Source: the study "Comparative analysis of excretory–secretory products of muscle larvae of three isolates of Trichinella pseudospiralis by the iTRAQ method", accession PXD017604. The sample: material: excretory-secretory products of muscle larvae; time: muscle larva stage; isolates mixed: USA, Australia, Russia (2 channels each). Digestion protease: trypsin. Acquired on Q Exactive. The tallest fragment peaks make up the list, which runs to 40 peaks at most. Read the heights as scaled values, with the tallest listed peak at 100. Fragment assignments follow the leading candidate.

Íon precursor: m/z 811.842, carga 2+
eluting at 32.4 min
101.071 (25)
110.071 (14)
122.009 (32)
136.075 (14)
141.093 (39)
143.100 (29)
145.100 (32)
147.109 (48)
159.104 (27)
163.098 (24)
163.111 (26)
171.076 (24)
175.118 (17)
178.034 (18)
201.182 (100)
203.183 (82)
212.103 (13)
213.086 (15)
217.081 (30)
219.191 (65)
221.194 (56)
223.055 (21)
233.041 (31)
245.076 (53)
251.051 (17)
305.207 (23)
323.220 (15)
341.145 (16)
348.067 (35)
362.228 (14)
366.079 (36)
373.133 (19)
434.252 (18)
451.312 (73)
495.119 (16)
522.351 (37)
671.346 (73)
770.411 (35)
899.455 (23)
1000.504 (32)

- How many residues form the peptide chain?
  Residues: 11.

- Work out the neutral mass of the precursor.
  Computed: 1621.669 Da. Method: (m/z − 1.00728) × 2.

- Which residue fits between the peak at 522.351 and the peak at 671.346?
  Gap: 148.995 | Match: cysteine (C) with methylthio (MMTS) blocking | Residue mass: 148.997

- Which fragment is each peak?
  y1 +K(itraq8) (451.312); y2 +A (522.351); y3 +C(mmts) (671.346); y4 +V (770.411); y5 +E (899.455); y6 +T (1000.504); b2 +C(mmts)T (251.051); b3 +D (366.079); b4 +E (495.119); b2-H2O (233.041); b3-H2O (348.067); a1 (122.009); a2 (223.055); int(DEQ) (373.133); Q immonium (101.071)

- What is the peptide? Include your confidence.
  C(mmts)TDEQTEVC(mmts)AK(itraq8)
ID confidence: secure

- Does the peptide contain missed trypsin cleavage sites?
  Count: 0.

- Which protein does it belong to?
  Uncharacterized protein (T4A_4400, A0A0V1ENT4), residues 61 to 71 (other genes whose proteins hold it: 5).

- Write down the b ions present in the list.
  b2, b3 and b4.

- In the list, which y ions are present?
  y1, y2, y3, y4, y5 and y6.